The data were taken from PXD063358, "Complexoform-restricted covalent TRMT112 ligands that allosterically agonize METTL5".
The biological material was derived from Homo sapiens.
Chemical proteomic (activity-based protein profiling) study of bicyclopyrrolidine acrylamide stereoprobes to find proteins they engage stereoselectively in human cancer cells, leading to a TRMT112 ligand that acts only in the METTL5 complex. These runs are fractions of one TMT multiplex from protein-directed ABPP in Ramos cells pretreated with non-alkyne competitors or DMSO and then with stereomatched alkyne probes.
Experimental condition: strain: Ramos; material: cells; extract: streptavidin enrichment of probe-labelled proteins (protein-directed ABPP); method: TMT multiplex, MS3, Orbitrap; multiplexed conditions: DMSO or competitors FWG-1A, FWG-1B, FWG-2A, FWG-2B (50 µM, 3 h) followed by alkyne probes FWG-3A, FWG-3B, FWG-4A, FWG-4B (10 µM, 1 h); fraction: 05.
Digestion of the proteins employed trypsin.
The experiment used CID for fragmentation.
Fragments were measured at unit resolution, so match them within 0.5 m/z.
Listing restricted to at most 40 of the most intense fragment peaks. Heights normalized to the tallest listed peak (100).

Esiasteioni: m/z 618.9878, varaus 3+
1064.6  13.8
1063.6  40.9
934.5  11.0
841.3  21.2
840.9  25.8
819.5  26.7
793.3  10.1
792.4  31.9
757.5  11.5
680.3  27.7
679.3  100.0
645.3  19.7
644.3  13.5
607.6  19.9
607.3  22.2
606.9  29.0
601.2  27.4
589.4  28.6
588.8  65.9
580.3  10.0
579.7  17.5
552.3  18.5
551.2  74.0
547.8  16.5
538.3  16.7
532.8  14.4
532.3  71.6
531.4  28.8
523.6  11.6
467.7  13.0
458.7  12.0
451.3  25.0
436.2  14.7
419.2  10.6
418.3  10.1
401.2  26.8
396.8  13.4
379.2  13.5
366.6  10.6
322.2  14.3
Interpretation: (tmtpro)-LINSSDELQDNFR (confidence 99%)
Modifications: a TMTpro tag on the N-terminus | Chemical formula: C73[13C]7H128N20[15N]2O28 | Mass error: -1.5 ppm | Backbone bonds with an ion: 11 of 12 | Protein: Myotubularin-related protein 12 (MTMR12, Q9C0I1) | Taxon: Homo sapiens | Order not shown by the fragments: none
Interpreted peaks: 322.2: y(2) | 396.8: y(6)++ | 418.3: b(1) | 419.2: y(3)-NH3 | 436.2: y(3) | 467.7: b(6)++ | 531.4: b(2) | 532.3: b(7)++ | 551.2: y(4) | 552.3: y(4) isotope | 588.8: b(8)++ | 645.3: b(3) | 679.3: y(5) | 680.3: y(5) isotope | 792.4: y(6) | 793.3: y(6) isotope | 819.5: b(5) | 840.9: b(12)++ | 934.5: b(6) | 1063.6: b(7) | 1064.6: b(7) isotope